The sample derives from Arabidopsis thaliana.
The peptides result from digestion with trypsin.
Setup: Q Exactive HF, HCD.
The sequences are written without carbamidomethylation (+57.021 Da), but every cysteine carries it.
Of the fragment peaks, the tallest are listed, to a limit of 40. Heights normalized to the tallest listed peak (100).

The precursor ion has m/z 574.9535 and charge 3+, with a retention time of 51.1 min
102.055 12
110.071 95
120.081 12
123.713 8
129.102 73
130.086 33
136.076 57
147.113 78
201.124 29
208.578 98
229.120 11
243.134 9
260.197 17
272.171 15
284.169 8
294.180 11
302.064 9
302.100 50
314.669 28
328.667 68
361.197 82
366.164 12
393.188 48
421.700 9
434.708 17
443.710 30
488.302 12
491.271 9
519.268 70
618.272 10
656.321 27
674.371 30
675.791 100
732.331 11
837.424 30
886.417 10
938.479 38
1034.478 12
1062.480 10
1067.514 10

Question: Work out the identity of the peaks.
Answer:
147.113: y1 +K
260.197: y2 +L
488.302: y4 +DL
674.371: y6 +GE
837.424: y7 +Y
938.479: y8 +T
1067.514: y9 +E
519.268: b4
656.321: b5 +H
328.667: b5²⁺
393.188: b6²⁺ +E
886.417: b7 +T
443.710: b7²⁺
618.272: b10²⁺ +YGE
675.791: b11²⁺ +D
732.331: b12²⁺ +L
129.102: y1-H2O
130.086: y1-NH3
434.708: b7-H2O²⁺
491.271: a4
201.124: int. DL-CO
229.120: int. DL
302.100: int. GED
102.055: Imm-E
110.071: Imm-H
136.076: Imm-Y

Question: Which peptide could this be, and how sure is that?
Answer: {"RQAYHETYGEDLLK": "secure"}

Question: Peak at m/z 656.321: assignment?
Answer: m/z 656.321 is identified as b5, representing the first 5 residues (RQAYH), charge 1+.

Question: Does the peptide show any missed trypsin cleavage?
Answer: 1 in total, after R1.

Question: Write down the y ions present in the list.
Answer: y1, y2, y4, y6, y7, y8 and y9.